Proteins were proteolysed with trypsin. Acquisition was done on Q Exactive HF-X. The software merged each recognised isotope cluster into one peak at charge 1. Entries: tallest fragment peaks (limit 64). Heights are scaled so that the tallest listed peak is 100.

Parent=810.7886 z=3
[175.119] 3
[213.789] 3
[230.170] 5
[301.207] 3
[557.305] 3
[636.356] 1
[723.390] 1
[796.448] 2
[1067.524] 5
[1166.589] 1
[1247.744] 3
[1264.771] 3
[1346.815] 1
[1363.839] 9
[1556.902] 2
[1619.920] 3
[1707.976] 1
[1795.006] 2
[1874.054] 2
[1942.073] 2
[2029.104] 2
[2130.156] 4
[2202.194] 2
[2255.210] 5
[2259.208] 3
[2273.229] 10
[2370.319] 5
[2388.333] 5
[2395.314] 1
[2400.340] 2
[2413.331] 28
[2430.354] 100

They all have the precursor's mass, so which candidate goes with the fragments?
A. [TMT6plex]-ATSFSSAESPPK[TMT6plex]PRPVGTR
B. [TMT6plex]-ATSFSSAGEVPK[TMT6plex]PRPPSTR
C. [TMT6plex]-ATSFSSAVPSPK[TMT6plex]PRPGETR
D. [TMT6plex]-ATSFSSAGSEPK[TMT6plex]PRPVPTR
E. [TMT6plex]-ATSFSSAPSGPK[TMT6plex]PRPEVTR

B, that is, [TMT6plex]-ATSFSSAGEVPK[TMT6plex]PRPPSTR. Looking at matched b and y ions, we get 9 for A, 15 for B, 9 for C, 9 for D and 9 for E.

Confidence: very strong
Peak annotations: 175.119 = y1; 557.305 = y5; 1264.771 = y9; 1363.839 = y10; 1707.976 = y14; 1795.006 = y15; 1942.073 = y16; 2029.104 = y17; 2130.156 = y18; 301.207 = b1; 636.356 = b4; 723.390 = b5; 1067.524 = b9; 1166.589 = b10; 1874.054 = b14; 1247.744 = y9-NH3; 1346.815 = y10-NH3; 2430.354 = parent; 230.170 = tag ion